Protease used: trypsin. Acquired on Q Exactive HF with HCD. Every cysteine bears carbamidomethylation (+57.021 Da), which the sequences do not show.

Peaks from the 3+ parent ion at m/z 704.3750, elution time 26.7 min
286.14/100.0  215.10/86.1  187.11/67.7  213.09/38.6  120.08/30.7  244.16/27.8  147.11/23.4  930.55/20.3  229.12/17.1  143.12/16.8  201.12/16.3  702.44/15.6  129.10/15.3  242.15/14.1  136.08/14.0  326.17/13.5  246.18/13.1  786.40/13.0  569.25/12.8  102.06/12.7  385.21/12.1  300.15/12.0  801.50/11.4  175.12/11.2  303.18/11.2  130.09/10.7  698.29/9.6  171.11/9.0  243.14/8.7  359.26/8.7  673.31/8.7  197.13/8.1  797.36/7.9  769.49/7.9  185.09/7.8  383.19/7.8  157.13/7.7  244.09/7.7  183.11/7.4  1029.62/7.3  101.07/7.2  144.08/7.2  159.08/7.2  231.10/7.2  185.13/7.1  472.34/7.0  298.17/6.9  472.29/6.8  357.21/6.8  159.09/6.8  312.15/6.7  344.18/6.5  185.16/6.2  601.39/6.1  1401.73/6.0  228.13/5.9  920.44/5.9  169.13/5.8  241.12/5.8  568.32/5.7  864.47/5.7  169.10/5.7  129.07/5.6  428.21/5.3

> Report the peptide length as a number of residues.
20 amino acid residues.

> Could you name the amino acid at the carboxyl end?
K = lysine.

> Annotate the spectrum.
  147.11 y1 +K
  246.18 y2 +V
  359.26 y3 +L
  601.39 y5 +EI
  702.44 y6 +T
  801.50 y7 +V
  930.55 y8 +E
  1029.62 y9 +V
  215.10 b2 +DV
  286.14 b3 +A
  385.21 b4 +V
  129.10 y1-18
  130.09 y1-17
  187.11 a2
  357.21 a4
  101.07 internal GA-28
  129.07 internal GA
  143.12 internal VA-28
  169.13 internal VP-28
  171.11 internal VA
  183.11 internal VT-18
  185.09 internal PD-28
  197.13 internal VP
  201.12 internal VT
  213.09 internal PD
  229.12 internal DI
  231.10 internal TE
  242.15 internal IGA
  244.09 internal GAD
  312.15 internal VPD
  326.17 internal PDI
  344.18 internal TEI
  383.19 internal AVPD
  569.25 internal PDIGAD
  102.06 imm E

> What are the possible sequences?
DVAVPDIGADEVEVTEILVK
Confidence: firm
Runners-up: none close

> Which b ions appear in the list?
b2, b3 and b4.

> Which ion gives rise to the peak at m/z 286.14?
The peak at m/z 286.14 is b3: the first 3 residues (DVA), charge 1+.

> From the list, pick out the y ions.
y1, y2, y3, y5, y6, y7, y8 and y9.

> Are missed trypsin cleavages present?
Missed sites: 0.